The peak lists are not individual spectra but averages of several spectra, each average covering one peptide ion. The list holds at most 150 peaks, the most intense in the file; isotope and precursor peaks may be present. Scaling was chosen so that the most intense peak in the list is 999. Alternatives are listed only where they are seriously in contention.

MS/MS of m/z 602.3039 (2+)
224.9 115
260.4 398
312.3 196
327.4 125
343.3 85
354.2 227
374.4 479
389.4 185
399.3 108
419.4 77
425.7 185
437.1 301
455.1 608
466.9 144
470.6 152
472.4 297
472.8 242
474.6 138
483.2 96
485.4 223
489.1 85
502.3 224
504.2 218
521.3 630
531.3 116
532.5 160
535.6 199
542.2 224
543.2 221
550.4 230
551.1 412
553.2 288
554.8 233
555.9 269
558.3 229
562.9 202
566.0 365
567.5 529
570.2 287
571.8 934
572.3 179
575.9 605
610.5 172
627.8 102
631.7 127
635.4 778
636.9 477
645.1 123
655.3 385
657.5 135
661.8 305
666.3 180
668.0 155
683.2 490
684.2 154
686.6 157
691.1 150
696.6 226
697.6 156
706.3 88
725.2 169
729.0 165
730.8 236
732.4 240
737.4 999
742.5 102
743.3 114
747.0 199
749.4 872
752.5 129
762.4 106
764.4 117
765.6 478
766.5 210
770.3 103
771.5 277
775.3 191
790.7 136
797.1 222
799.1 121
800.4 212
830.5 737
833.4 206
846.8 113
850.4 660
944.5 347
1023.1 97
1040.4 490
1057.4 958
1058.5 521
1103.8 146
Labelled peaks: 260.4 is y2; 354.2 is b3; 374.4 is y3; 455.1 is b4; 521.3 is y4; 635.4 is y5; 666.3 is b6-17; 683.2 is b6; 684.2 is b6 isotope; 749.4 is y6; 830.5 is b7; 850.4 is y7; 944.5 is b8; 1057.4 is b9; 1058.5 is b9 isotope
Best candidate: Q(-17.03)LETNNFNIK - 99%
Mods: cyclisation to pyroglutamate on Q1 | Chemical formula: C53H82N14O18 | Bond coverage: 7 of 9 | Protein: Cytochrome c oxidase assembly protein cox20, mitochondrial (cox20, G2TRP9) | Location: 85-94

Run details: The material is from Schizosaccharomyces pombe. The experiment used CID for fragmentation. Fragments were measured at unit resolution, so match them within 0.5 m/z.